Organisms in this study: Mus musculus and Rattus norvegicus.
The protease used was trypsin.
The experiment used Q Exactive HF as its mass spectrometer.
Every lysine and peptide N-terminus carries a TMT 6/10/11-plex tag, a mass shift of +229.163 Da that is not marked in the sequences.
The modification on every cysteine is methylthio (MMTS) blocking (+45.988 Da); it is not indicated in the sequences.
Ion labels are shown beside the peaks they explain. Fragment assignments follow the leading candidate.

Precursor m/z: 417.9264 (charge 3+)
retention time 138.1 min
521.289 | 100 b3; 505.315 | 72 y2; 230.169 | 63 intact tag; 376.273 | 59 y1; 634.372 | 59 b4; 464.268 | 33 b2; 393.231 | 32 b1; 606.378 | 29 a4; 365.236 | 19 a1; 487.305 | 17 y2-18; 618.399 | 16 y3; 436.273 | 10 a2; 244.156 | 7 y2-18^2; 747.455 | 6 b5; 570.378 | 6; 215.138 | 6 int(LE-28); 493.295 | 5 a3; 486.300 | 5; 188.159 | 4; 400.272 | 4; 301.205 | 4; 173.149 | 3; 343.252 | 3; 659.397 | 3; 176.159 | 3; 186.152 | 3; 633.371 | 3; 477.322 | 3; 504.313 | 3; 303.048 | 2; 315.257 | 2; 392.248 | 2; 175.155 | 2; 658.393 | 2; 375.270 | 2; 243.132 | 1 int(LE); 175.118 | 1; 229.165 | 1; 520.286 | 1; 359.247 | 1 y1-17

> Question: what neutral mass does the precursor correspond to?
That works out to 1250.757 Da: (m/z − 1.00728) × 3.

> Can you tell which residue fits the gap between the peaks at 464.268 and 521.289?
The difference is 57.021, which corresponds to glycine (G), residue mass 57.021.

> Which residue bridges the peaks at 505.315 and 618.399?
Here the gap is 113.084, a match for leucine or isoleucine (L/I) with its residue mass of 113.084.

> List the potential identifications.
YAGLLEK [99%]

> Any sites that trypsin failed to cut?
The peptide contains none.